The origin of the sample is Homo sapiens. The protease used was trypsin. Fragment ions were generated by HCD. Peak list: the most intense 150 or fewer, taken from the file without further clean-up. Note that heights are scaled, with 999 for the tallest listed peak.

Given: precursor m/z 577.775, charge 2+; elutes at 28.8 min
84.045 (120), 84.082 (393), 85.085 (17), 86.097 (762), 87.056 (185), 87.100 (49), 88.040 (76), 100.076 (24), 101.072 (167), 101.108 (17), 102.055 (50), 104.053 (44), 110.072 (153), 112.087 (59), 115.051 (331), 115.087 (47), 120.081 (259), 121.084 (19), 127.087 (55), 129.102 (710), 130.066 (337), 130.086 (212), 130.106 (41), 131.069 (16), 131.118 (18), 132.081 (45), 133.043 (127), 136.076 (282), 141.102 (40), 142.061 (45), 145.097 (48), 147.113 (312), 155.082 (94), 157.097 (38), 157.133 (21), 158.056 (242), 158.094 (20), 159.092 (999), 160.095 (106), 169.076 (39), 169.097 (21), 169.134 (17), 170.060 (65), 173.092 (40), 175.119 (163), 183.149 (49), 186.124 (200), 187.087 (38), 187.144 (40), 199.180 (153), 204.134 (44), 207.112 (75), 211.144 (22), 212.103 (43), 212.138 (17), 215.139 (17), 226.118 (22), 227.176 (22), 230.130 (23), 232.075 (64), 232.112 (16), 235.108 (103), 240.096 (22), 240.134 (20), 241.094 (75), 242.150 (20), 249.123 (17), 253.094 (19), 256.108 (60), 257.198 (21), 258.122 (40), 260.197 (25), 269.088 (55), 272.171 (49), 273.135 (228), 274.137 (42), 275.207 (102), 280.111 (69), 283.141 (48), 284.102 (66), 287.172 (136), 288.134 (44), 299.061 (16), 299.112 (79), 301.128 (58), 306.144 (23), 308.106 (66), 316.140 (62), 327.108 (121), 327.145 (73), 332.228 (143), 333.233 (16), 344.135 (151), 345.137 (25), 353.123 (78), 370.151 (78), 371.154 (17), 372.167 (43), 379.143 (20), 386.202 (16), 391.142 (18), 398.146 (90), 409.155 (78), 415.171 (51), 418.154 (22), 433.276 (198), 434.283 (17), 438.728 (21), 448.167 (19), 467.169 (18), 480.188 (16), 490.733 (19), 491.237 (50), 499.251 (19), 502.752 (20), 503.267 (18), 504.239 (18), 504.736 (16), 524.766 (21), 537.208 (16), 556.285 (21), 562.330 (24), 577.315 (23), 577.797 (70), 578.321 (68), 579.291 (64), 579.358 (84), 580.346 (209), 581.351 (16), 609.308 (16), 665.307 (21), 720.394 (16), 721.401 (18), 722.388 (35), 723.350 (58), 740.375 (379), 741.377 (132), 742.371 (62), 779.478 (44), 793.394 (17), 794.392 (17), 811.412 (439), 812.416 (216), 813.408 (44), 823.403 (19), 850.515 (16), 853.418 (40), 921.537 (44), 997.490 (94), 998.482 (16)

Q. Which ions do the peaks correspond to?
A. 147.11 is y1 +K; 275.21 is y2 +K; 332.23 is y3 +G; 433.28 is y4 +T; 580.35 is y5 +F; 740.38 is y6 +C[+57.0215]; 811.41 is y7 +A; 997.49 is y8 +W; 499.25 is y8++; 158.06 is b1 +[+43.0058]-N; 344.14 is b2 +W; 415.17 is b3 +A; 129.10 is y1-H2O; 130.09 is y1-NH3; 257.20 is y2-H2O; 562.33 is y5-H2O; 723.35 is y6-NH3; 793.39 is y7-H2O; 794.39 is y7-NH3; 490.73 is y8-NH3++; 327.11 is b2-NH3; 398.15 is b3-NH3; 316.14 is a2; 287.17 is internal TGK; 288.13 is internal FTG-H2O; 306.14 is internal FTG; 379.14 is internal AC[+57.0215]F; 391.14 is internal C[+57.0215]FT-H2O; 409.16 is internal C[+57.0215]FT; 418.15 is internal WAC[+57.0215]; 480.19 is internal AC[+57.0215]FT; 84.08 is Imm-K-NH3; 87.06 is Imm-N; 101.11 is Imm-K; 120.08 is Imm-F; 133.04 is Imm-C(cam); 159.09 is Imm-W; 85.09 is Imm-K-NH3 isotope; 121.08 is Imm-F isotope; 130.11 is y1-H2O isotope; 160.10 is Imm-W isotope; 333.23 is y3 isotope; 345.14 is b2 isotope; 434.28 is y4 isotope; 581.35 is y5 isotope; 741.38 is y6 isotope; 812.42 is y7 isotope

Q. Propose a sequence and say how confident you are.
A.
- [+43.0058]-NWAC[+57.0215]FTGKK [99%]

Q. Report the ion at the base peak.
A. mz=159.092; ion=Imm-W; description=the immonium ion of tryptophan

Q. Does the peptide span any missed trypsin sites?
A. 1, namely after K8.